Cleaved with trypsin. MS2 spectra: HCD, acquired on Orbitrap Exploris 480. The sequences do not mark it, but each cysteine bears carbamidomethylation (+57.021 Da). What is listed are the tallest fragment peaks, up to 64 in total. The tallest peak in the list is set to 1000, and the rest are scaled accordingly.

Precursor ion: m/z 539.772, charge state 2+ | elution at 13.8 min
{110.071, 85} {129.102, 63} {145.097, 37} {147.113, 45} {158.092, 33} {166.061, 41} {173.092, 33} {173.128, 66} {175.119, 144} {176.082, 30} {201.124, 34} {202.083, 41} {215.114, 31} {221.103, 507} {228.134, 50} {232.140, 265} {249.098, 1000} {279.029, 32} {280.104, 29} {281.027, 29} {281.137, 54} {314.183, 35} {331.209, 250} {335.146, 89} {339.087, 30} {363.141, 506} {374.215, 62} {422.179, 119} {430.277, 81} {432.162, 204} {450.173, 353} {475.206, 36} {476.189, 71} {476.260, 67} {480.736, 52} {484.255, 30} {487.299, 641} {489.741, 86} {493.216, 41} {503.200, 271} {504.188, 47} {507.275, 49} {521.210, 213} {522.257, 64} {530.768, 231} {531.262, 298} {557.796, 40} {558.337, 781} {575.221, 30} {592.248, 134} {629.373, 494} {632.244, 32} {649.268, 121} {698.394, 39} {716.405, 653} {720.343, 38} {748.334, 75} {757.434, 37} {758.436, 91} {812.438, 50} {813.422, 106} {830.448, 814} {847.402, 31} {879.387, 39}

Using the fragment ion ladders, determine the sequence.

Since the precursor at m/z 539.772 has charge 2+, its neutral mass is 1077.529 Da.

Take water plus a proton (19.018) as the start and read the y series from the C-terminus:
y1 175.119: +156.101 = R
y2 232.140: +57.021 = G
y3 331.209: +99.069 = V
y4 430.277: +99.068 = V
y5 487.299: +57.022 = G
y6 558.337: +71.038 = A
y7 629.373: +71.036 = A
y8 716.405: +87.032 = S
y9 830.448: +114.043 = N
Remaining mass between the last y ion and MH+: 248.09 = perhaps M(+15.99) + T (order unknown)

Starting from a proton (1.007), the b series reads from the N-terminus:
b2 249.098: +248.091 = perhaps M(+15.99) + T (order unknown)
b3 363.141: +114.043 = N
b4 450.173: +87.032 = S
b5 521.210: +71.037 = A
b6 592.248: +71.038 = A
b7 649.268: +57.020 = G
b8 748.334: +99.066 = V
b9 847.402: +99.068 = V
From the end of the b ladder to the whole peptide (MH+, less water): 213.12 = perhaps G + R, or N + V (order unknown)

From these steps alone: <gap 248.091>NSAAGVVGR.

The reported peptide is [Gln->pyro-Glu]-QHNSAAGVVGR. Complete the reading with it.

248.091 Da is [Gln->pyro-Glu]-QH, whose residues add up to 248.091.
Whole peptide: calculated 1077.532 Da, measured 1077.529.

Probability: 0.99
Ion assignments: 110.071: immonium H, 158.092: y_1-NH3+, 175.119: y_1+, 202.083: int NS, 215.114: y_2-NH3+, 221.103: a_2+, 228.134: int AGV, 232.140: y_2+, 249.098: b_2+, 314.183: y_3-NH3+, 331.209: y_3+, 335.146: a_3+, 363.141: b_3+, 422.179: a_4+, 430.277: y_4+, 432.162: b_4-H2O+, 450.173: b_4+, 484.255: y_10++, 487.299: y_5+, 493.216: a_5+, 503.200: b_5-H2O+, 504.188: b_5-NH3+, 521.210: b_5+, 530.768: precursor-H2O++, 531.262: precursor-NH3++, 558.337: y_6+, 575.221: b_6-NH3+, 592.248: b_6+, 629.373: y_7+, 632.244: b_7-NH3+, 649.268: b_7+, 698.394: y_8-H2O+, 716.405: y_8+, 720.343: a_8+, 748.334: b_8+, 812.438: y_9-H2O+, 813.422: y_9-NH3+, 830.448: y_9+, 847.402: b_9+